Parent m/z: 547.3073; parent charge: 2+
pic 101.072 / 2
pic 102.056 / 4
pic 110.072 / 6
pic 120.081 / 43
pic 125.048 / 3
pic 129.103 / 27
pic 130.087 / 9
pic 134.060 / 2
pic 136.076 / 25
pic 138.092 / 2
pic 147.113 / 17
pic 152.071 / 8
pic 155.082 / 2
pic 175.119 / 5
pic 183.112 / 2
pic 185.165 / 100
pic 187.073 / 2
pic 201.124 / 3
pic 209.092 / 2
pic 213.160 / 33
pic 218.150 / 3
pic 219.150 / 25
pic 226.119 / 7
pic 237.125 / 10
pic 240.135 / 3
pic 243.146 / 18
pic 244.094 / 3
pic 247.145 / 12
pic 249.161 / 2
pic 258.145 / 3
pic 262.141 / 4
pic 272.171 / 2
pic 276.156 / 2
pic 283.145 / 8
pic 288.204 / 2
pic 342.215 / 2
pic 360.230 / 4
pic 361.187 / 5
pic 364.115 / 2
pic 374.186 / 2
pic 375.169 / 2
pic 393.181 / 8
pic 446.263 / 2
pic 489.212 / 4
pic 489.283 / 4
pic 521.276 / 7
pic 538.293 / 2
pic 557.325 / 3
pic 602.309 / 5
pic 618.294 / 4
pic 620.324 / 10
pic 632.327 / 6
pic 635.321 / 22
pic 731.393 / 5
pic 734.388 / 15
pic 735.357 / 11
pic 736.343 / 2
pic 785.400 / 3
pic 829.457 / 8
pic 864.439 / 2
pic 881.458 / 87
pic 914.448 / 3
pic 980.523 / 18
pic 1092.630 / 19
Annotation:
mz,ion
120.081,imm F
129.103,y1-H2O
130.087,y1-NH3
147.113,y1
185.165,a2
213.160,b2
219.150,int. VF-CO
243.146,int. NK
247.145,int. VF
262.141,y2
342.215,b3-H2O
360.230,b3
361.187,int. FVN
374.186,int. NKM
375.169,y3-H2O
393.181,y3
489.212,int. NKMD
489.283,int. FVNK
521.276,y4
618.294,y5-NH3
635.321,y5
734.388,y6
864.439,y7-NH3
881.458,y7
980.523,y8
Peptide candidates:
1) IVFVNKMDK - 99%
Molecular formula: C50H84N12O13S
Monoisotopic mass: 1092.6002 Da
Intensity explained: 71%
Backbone bonds with an ion: 8 of 8
Precursor neutral mass: 1092.600 Da
Order taken from the database: none

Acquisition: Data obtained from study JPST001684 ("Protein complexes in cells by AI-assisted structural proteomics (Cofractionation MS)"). The material is from Bacillus subtilis subsp. subtilis str. 168. Sample conditions: strain: 168. Protein digestion was performed with trypsin. Which instrument? Q Exactive.